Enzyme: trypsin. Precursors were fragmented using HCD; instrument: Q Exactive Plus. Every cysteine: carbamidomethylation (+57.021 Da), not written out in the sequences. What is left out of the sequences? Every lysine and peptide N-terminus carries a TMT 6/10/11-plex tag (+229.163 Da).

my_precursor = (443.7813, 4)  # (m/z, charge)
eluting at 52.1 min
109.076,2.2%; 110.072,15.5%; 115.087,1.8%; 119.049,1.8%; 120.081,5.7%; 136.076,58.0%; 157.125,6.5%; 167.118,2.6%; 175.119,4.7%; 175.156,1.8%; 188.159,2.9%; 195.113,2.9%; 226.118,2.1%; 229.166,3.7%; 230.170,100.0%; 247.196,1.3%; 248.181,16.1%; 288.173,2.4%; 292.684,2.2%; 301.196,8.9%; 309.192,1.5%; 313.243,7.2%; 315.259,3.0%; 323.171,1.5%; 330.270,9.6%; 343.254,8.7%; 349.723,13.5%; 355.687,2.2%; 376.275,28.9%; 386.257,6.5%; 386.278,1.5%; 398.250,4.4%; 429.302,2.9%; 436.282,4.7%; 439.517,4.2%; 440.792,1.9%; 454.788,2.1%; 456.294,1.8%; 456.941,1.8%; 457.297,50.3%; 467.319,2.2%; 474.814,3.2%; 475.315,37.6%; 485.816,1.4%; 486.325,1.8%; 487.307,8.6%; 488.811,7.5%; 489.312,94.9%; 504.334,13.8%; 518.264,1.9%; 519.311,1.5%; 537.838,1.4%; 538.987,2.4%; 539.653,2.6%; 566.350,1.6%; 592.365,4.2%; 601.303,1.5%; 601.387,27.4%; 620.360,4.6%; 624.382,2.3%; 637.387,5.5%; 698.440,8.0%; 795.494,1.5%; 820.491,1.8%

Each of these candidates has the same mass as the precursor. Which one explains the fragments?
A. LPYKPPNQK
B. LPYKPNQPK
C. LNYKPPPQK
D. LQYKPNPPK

Option C. Per candidate, the matched b and y ions number 3 for A, 4 for B, 13 for C and 2 for D.

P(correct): 99%
Labelled peaks:
imm. Y: 136.08
internal PP-CO: 167.12
internal PP: 195.11
internal PQ: 226.12
cleaved tag: 230.17
y3-NH3++: 292.68
y3++: 301.20
a1: 315.26
internal PPQ: 323.17
b1: 343.25
y4++: 349.72
y1: 376.28
y5++: 398.25
a2: 429.30
b2: 457.30
y2-H2O: 486.33
y2-NH3: 487.31
b4++: 489.31
y2: 504.33
b5++: 537.84
a3: 592.37
y3: 601.39
b3: 620.36
y4: 698.44
y5: 795.49